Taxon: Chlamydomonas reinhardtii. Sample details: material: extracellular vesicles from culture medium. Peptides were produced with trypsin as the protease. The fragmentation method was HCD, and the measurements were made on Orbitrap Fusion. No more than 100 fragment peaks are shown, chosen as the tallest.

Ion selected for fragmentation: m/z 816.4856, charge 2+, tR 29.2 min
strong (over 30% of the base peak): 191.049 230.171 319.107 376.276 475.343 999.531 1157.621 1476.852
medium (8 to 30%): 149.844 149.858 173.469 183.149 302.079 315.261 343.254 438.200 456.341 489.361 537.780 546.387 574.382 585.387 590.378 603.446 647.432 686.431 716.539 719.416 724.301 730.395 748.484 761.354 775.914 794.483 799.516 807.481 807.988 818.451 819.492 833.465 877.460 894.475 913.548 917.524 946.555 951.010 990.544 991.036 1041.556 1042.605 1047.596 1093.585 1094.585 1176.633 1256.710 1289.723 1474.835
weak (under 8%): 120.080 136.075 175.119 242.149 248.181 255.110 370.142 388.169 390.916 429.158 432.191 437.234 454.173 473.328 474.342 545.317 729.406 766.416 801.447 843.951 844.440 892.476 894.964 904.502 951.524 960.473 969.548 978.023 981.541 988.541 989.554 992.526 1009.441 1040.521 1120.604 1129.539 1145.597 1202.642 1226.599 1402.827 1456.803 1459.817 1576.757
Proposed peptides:
1) (tmt)-LLETLNEDVK(tmt), probability 0.99
Formula: C67[13C]8H128N14[15N]2O23
Share of listed intensity explained: 36%
Backbone bonds with an ion: 9 of 9
Source protein: Intraflagellar transport protein 81 (IFT81, Q68RJ5)
Protein positions: 260-269
Stretches of unproven order: none
Interpreted peaks: 230.171: tag ion | 315.261: a1 | 343.254: b1 | 376.276: y1 | 456.341: b2 | 475.343: y2 | 585.387: b3 | 590.378: y3 | 686.431: b4 | 719.416: y4 | 799.516: b5 | 807.481: precursor-H2O^2+ | 807.988: precursor-H2O^2+ isotope | 833.465: y5 | 913.548: b6 | 946.555: y6 | 1042.605: b7 | 1047.596: y7 | 1157.621: b8 | 1176.633: y8 | 1256.710: b9 | 1289.723: y9